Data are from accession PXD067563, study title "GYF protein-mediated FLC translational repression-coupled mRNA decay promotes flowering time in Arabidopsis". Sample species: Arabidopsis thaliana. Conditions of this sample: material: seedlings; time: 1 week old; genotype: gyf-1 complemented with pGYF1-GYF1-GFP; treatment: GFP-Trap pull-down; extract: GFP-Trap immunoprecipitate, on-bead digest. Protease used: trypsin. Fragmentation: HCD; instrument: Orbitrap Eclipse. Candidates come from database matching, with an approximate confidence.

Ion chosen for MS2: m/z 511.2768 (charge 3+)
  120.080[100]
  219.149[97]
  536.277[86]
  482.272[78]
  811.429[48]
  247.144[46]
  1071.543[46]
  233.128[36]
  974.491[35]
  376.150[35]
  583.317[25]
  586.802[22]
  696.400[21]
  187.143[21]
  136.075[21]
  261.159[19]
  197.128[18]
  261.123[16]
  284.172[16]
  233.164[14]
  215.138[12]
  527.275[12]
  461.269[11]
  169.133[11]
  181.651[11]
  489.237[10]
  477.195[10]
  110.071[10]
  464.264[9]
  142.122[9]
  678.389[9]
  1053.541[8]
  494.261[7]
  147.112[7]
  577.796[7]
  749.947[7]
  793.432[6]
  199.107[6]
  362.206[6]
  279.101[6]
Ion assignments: 147.11 y1; 284.17 y2; 482.27 y4; 583.32 y5; 696.40 y6; 811.43 y7; 974.49 y8; 1071.54 y9; 536.28 y9^2; 586.80 y10^2; 247.14 b2; 461.27 b4; 464.26 y4-18; 233.13 y4-17^2; 678.39 y6-18; 1053.54 y9-18; 527.28 y9-18^2; 577.80 y10-18^2; 219.15 a2; 187.14 int LT-28; 197.13 int LT-18; 199.11 int TP; 215.14 int LT; 233.16 int FL-28; 261.12 int PY; 261.16 int FL; 362.21 int FLT; 376.15 int PYD; 477.20 int TPYD; 489.24 int PYDL; 110.07 H immonium; 120.08 F immonium; 136.08 Y immonium
Best candidate: VFLTPYDLTPTHK (0.99)
Modified residues: none; Monoisotopic mass: 1530.8082 Da; Mass error: +0.2 ppm; Protein: Vacuolar protein sorting-associated protein 26A (VPS26A, Q9FJD0); Organism: Arabidopsis thaliana; Precursor neutral mass: 1530.809 Da; Stretches of unproven order: V1-F2, P10-T11